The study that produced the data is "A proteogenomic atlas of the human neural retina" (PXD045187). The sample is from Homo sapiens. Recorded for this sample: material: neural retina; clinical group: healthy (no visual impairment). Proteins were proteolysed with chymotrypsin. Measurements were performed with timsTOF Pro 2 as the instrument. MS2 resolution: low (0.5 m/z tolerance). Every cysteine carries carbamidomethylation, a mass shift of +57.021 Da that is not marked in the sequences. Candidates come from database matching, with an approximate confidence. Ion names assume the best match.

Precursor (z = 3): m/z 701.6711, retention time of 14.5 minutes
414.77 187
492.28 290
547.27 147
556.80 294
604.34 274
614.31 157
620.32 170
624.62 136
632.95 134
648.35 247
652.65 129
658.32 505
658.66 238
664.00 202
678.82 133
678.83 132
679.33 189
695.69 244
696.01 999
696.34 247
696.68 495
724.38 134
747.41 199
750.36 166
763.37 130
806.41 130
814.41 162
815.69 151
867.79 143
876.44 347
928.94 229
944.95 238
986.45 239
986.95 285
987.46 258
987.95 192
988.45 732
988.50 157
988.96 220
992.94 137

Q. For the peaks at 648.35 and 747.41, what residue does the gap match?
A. Observed difference: 99.06. Matching residue: valine (V). Residue mass: 99.07.

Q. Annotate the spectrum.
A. 492.28 y5+; 648.35 y6+ +R; 747.41 y7+ +V; 876.44 y8+ +E; 750.36 y13++; 814.41 y14++ +K; 988.45 y17++ +SME; 604.34 b5+; 556.80 b9++; 614.31 b10++ +D; 678.82 b11++ +E; 806.41 b13++ +VR; 928.94 b16++ +SSA; 986.95 b17++ +D; 658.32 b17+++; 724.38 b6-NH3+; 696.01 precursor-H2O+++

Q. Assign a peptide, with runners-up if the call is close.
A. KSMEKHIEEDEVRSSADL
P(correct): 0.99

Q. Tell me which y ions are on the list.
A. y5, y6, y7, y8, y13, y14 and y17.